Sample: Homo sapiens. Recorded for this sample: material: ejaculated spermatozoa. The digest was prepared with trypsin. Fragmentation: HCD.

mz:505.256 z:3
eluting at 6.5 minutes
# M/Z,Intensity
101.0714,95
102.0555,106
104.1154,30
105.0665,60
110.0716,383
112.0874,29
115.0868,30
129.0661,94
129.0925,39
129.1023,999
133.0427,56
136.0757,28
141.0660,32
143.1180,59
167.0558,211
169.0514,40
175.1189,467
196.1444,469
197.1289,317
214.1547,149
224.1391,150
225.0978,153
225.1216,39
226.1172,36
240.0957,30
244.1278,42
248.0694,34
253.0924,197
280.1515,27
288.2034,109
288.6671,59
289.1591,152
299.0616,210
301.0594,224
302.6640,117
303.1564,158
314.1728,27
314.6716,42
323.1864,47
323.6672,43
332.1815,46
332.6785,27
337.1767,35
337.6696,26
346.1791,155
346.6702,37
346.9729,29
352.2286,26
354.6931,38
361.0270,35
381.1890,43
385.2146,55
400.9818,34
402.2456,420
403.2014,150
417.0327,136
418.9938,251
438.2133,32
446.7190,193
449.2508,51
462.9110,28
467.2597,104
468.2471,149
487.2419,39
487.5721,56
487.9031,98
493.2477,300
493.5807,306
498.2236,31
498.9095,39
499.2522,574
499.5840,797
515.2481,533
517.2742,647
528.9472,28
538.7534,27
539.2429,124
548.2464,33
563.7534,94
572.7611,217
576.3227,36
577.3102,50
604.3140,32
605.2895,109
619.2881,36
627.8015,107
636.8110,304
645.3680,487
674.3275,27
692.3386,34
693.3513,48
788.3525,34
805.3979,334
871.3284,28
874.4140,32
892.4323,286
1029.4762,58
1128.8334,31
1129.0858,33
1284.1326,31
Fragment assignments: y1 (175.12); y2 (288.20); y3 (402.25); y4 (517.27); y5 (645.37); y5++ (323.19); y6 (805.40); y6++ (403.20); y7 (892.43); y7++ (446.72); y8++ (515.25); y9++ (572.76); y10++ (636.81); y11++ (693.35); b8++ (499.25); y5-NH3++ (314.67); y7-H2O (874.41); y9-H2O++ (563.75); y10-H2O++ (627.80); b2-H2O (224.14); b2-NH3 (225.12); b4-H2O (467.26); b4-NH3 (468.25); b5-H2O (604.31); b5-H2O++ (302.66); b5-NH3++ (303.16); b6-NH3 (692.34); b6-H2O++ (346.18); b6-NH3++ (346.67); b9-NH3++ (548.25); a1 (101.07); a2 (214.15); precursor-NH3+++ (499.58); int HS (225.10); int KD (244.13); int SC[+57.0215] (248.07); int DH (253.09); int KDH (381.19); Imm-H (110.07); Imm-R-NH3 (112.09); Imm-C(cam) (133.04)
Peptide: QLKDHSC[+57.0215]KDNIR (near certain, 99%)
Modified residues: carbamidomethylation on C7
Calculated mass: 1512.7467 Da
Intensity explained: 59%
Bond coverage: 11 of 11